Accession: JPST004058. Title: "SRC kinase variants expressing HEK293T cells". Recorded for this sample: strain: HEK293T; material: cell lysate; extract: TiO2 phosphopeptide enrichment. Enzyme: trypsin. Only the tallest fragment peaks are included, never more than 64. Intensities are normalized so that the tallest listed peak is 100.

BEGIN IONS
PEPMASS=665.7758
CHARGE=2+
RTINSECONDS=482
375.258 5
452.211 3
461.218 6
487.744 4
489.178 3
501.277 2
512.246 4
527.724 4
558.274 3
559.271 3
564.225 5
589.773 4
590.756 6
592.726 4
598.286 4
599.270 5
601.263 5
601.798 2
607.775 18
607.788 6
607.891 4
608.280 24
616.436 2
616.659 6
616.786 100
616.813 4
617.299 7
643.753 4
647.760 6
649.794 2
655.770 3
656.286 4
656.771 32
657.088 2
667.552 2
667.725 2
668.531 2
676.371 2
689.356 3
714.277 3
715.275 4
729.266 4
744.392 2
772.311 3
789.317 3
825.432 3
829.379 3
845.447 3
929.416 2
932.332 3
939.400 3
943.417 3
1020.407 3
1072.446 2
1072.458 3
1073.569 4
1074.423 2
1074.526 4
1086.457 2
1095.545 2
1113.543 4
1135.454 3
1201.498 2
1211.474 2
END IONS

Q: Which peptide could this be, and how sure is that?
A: {"EEETKGDS[Phospho]VEK": 0.99}

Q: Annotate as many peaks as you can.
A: 616.786 (precursor-H3PO4++), 656.771 (precursor-H2O++), 599.270 (b5-H2O), 601.263 (y10++), 487.744 (y9-H3PO4++), 656.286 (b6-H2O), 527.724 (y9-H2O++), 592.726 (b10++), 559.271 (y5-H3PO4), 489.178 (b4), 714.277 (y6), 943.417 (y8), 1072.458 (y9), 772.311 (b7-NH3), 845.447 (y8-H3PO4), 789.317 (b7), 1086.457 (b10-H3PO4), 744.392 (y7-H3PO4), 1201.498 (y10)

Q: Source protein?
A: Zinc finger CCCH domain-containing protein 14 (ZC3H14, Q6PJT7), residues 414 to 424.

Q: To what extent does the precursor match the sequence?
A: theoretical_mz=665.7741; error=+2.5 ppm.

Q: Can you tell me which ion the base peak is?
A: It is precursor-H3PO4++ at m/z 616.786: the whole peptide after loss of phosphoric acid.